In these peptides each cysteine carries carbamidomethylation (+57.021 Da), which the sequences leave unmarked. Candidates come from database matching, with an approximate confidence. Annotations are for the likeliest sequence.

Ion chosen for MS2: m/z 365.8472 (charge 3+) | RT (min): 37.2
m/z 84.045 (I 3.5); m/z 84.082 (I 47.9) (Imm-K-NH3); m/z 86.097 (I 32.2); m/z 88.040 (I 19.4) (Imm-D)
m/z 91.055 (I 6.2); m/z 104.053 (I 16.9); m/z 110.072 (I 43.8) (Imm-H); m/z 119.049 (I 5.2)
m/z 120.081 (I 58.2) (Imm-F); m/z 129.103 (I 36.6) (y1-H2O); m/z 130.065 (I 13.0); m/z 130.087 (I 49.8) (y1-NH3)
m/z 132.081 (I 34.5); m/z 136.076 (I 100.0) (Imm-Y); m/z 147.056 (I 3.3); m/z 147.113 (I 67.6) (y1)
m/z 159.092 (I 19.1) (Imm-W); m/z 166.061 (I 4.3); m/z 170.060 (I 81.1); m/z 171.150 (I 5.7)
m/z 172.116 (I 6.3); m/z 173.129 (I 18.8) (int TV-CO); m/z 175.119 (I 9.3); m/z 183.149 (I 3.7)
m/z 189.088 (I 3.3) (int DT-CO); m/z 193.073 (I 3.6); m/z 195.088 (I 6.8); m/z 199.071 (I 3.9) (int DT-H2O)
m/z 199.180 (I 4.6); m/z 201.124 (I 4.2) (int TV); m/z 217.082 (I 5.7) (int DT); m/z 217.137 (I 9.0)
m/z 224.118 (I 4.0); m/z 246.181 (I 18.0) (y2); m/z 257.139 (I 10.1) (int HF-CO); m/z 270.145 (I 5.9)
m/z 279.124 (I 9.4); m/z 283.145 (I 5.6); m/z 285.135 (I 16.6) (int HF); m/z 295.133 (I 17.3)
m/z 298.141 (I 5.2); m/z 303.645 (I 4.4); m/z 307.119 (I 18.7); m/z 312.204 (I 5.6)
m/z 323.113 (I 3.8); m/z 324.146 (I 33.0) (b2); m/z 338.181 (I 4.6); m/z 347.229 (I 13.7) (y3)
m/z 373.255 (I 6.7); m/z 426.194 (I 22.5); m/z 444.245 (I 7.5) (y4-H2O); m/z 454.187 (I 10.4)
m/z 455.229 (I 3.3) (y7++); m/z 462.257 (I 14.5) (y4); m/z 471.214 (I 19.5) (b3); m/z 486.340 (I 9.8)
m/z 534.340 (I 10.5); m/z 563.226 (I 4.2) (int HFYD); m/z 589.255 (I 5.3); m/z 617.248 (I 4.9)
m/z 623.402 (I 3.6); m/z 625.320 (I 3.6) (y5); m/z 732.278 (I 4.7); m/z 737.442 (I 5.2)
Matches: {"WHFYDTVK": 0.99}
Molecular formula: C54H70N12O13 | Share of listed intensity explained: 60% | Backbone bonds with an ion: 7 of 7 | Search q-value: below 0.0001 | Precursor neutral mass: 1094.520 Da

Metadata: The protease used was trypsin. These are HCD spectra.